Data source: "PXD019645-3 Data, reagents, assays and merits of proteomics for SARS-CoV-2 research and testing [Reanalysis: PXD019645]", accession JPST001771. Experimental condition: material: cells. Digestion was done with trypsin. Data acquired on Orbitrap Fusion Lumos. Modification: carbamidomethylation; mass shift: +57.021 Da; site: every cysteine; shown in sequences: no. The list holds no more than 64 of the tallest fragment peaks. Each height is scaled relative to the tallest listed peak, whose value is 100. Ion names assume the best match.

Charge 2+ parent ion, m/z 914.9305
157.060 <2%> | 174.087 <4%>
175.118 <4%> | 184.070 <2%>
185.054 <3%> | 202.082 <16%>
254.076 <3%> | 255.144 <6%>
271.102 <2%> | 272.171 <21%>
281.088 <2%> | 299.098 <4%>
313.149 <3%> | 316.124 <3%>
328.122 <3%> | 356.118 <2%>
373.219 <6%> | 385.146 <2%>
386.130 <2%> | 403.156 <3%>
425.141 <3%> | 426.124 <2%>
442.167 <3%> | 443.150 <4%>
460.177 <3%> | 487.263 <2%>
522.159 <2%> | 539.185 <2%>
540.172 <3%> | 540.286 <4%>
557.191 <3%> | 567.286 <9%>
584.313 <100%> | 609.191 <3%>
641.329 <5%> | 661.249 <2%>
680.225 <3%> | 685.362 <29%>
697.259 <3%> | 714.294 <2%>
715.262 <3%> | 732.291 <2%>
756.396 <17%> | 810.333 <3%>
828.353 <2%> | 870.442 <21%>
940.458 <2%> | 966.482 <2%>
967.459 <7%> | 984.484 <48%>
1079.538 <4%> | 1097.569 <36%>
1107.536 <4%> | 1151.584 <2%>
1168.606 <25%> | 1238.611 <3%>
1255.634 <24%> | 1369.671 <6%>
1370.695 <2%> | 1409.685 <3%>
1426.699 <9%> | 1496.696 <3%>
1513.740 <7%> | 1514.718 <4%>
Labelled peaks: y1 +R = 175.118, y2 +P = 272.171, y3 +T = 373.219, y4 +N = 487.263, y5 +P = 584.313, y6 +T = 685.362, y7 +A = 756.396, y8 +N = 870.442, y9 +N = 984.484, y10 +L = 1097.569, y11 +A = 1168.606, y12 +S = 1255.634, y13 +N = 1369.671, y14 +G = 1426.699, y15 +S = 1513.740, b2 +NS = 202.082, b3 +N = 316.124, b4 +S = 403.156, b5 +G = 460.177, b7 +NS = 661.249, b8 +A = 732.291, y2-NH3 = 255.144, y5-NH3 = 567.286, y9-H2O = 966.482, y9-NH3 = 967.459, y10-H2O(2+) = 540.286, y11-NH3 = 1151.584, y12-NH3 = 1238.611, y14-NH3 = 1409.685, y15-NH3 = 1496.696, b2-H2O = 184.070, b2-NH3 = 185.054, b3-NH3 = 299.098, b4-H2O = 385.146, b4-NH3 = 386.130, b5-H2O = 442.167, b5-NH3 = 443.150, b6-NH3 = 557.191, b8-NH3 = 715.262, b9-NH3 = 828.353, a2 = 174.087, internal TPN = 313.149
Peptide: NSNSGNSALNNATPNTPR
How sure: firm
Next best: none in contention
Molecular formula: C71H117N27O30 | Mass error: +0.3 ppm | Bonds covered: 16 of 17 | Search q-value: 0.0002 | Measured neutral mass: 1827.846 Da | Order taken from the database: N1-S2